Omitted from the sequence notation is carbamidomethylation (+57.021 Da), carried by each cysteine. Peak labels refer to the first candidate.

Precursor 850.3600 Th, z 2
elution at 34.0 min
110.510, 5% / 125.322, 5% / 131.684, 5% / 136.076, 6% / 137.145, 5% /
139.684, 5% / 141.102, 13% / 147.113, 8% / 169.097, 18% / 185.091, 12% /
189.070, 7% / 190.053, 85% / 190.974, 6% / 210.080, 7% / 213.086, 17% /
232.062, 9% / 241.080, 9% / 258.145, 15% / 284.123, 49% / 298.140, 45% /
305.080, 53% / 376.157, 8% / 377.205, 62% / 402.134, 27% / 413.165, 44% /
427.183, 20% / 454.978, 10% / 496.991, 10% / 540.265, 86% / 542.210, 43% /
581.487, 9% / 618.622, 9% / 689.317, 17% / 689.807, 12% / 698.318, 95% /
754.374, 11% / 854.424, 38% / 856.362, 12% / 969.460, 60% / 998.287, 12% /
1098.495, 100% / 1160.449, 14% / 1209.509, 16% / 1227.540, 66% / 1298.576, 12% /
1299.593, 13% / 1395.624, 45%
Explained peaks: y1 (147.11); y3 (377.21); y4 (540.27); y7 (854.42); y8 (969.46); y9 (1098.50); y10 (1227.54); y11 (1298.58); y12 (1395.62); y12^2+ (698.32); b1 (190.05); b2 (305.08); b3 (402.13); b10 (1160.45); y2-H2O (258.15); y12-H2O^2+ (689.32); y12-NH3^2+ (689.81); b2-CH4SO (241.08); PA-CO internal (141.10); PA internal (169.10); DP-CO internal (185.09); DP internal (213.09); DPA internal (284.12); PAE internal (298.14); DPAE internal (413.17); PAEE internal (427.18); PAEED internal (542.21); immonium Y (136.08)
Assignment: (+42.01)-M(+15.99)DPAEEDTNVYTEK
ID confidence: 0.90
Molecular formula: C70H106N16O31S
Calculated mass: 1698.6931 Da
Mass error: +7.3 ppm
Cleavages seen: 10 of 13
Taxon: Homo sapiens
Neutral mass: 1698.705 Da

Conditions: The sample was obtained from Homo sapiens. The protease here was trypsin. Fragment ions were generated by HCD.